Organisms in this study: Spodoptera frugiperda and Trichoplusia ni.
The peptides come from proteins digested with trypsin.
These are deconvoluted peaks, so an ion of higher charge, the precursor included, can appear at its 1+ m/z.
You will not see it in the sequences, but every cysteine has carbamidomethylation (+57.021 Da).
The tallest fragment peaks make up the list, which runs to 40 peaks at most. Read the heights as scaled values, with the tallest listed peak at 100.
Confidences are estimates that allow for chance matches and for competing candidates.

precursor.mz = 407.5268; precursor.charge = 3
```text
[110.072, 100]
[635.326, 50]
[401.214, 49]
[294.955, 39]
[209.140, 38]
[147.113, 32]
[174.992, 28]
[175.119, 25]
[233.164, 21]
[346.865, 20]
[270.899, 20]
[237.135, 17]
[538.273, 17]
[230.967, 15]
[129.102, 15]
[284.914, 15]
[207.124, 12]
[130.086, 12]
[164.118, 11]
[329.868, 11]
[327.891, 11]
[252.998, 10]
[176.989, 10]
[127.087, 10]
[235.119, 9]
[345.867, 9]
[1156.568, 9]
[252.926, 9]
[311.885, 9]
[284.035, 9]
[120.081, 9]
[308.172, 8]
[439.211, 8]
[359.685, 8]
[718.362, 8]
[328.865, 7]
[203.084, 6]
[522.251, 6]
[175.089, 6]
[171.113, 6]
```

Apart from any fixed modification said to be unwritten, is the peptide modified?
Yes. Modification list: oxidation on M5.

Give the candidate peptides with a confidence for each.
HVAMM[Oxidation]PHPER
Estimated probability: 95%

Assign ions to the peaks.
110.072 [H immonium] | 635.326 [y5] | 401.214 [y3] | 209.140 [a2] | 175.119 [y1] | 237.135 [b2] | 538.273 [y4] | 207.124 [internal PH-CO] | 235.119 [internal PH] | 308.172 [b3] | 439.211 [b4] | 718.362 [y6-CH4SO] | 203.084 [internal AM] | 522.251 [b5-CH4SO] | 175.089 [internal AM-CO] | 171.113 [internal VA]

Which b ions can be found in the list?
b2, b3 and b4.

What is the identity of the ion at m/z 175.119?
The peak at m/z 175.119 comes from y1, that is, the last residue (R), charge 1+.

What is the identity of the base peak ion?
m/z 110.072 is due to H immonium, that is, the immonium ion of histidine.

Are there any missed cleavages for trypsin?
There are none.